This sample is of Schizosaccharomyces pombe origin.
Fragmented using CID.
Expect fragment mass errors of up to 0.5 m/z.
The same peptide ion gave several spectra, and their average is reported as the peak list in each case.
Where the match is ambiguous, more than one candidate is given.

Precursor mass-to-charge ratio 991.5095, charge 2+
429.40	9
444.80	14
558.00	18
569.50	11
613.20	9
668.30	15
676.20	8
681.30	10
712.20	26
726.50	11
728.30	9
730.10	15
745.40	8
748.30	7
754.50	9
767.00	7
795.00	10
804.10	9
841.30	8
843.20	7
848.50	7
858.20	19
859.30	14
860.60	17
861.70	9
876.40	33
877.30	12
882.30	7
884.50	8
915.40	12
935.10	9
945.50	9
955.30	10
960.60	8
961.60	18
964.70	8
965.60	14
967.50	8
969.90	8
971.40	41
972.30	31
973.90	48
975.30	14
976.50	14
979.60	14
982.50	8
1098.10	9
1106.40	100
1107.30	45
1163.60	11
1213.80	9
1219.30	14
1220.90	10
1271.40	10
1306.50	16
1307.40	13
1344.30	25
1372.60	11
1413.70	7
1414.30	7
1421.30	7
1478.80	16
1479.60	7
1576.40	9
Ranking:
#1 FDLQGDSILPEVVYSATK (99%)
Mods: none
Molecular formula: C90H140N20O30
Backbone bonds with an ion: 7 of 17
Protein match: Probable ubiquitin carboxyl-terminal hydrolase 3 (ubp3, O94269)
Order not fixed by the main ion series: F1-D2, G5-D6, S7-I8, L9-V12, Y14-K18
Peaks accounted for:
429.40	9 [?]
444.80	14 [?]
558.00	18 [?]
569.50	11 [?]
613.20	9 [?]
668.30	15 [y(6)]
676.20	8 [b(6)]
681.30	10 [?]
712.20	26 [?]
726.50	11 [?]
728.30	9 [?]
730.10	15 [?]
745.40	8 [?]
748.30	7 [?]
754.50	9 [?]
767.00	7 [?]
795.00	10 [?]
804.10	9 [y(15)²⁺]
841.30	8 [?]
843.20	7 [?]
848.50	7 [a(8)]
858.20	19 [b(8)-H2O]
859.30	14 [?]
860.60	17 [y(16)²⁺]
861.70	9 [?]
876.40	33 [b(8)]
877.30	12 [b(8) iso1]
882.30	7 [?]
884.50	8 [?]
915.40	12 [?]
935.10	9 [?]
945.50	9 [?]
955.30	10 [?]
960.60	8 [?]
961.60	18 [?]
964.70	8 [?]
965.60	14 [?]
967.50	8 [?]
969.90	8 [?]
971.40	41 [b(9)-H2O]
972.30	31 [b(9)-H2O iso1]
973.90	48 [?]
975.30	14 [y(9)-H2O]
976.50	14 [?]
979.60	14 [?]
982.50	8 [precursor-H2O²⁺]
1098.10	9 [?]
1106.40	100 [y(10)]
1107.30	45 [y(10) iso1]
1163.60	11 [?]
1213.80	9 [?]
1219.30	14 [?]
1220.90	10 [?]
1271.40	10 [?]
1306.50	16 [y(12)]
1307.40	13 [y(12) iso1]
1344.30	25 [?]
1372.60	11 [?]
1413.70	7 [b(13)]
1414.30	7 [?]
1421.30	7 [?]
1478.80	16 [y(14)]
1479.60	7 [?]
1576.40	9 [?]